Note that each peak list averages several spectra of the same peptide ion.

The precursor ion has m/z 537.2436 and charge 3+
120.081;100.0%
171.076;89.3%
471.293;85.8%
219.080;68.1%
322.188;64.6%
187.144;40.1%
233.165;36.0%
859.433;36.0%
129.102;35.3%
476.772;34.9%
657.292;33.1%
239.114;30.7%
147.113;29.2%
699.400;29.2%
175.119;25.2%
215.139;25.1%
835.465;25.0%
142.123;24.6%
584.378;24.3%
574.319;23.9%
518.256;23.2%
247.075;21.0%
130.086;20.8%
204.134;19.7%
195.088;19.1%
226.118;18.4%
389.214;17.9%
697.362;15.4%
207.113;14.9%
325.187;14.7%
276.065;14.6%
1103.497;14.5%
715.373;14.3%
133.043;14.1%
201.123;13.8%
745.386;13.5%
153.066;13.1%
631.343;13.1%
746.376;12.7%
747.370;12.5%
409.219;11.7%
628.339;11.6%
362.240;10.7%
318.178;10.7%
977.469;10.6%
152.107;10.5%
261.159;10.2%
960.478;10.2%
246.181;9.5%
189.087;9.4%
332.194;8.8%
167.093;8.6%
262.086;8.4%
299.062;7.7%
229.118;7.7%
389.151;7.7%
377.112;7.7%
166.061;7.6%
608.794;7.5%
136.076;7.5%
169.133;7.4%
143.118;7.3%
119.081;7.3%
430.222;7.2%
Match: DMFLDDQGNPDSKK
Certainty: very strong, 99%
Alternative assignments: nothing close
Modifications: none | Chemical formula: C67H104N18O26S | Share of listed intensity explained: 25%
Assignments: immonium F (120.081) | y1-H2O (129.102) | y1-NH3 (130.086) | y1 (147.113) | a2 (219.080) | b2 (247.075) | y3 (362.240) | y5 (574.319) | y11²⁺ (608.794) | y7 (745.386) | y10 (1103.497)

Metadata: The sample was prepared from Escherichia coli. Note that fragmentation was by HCD.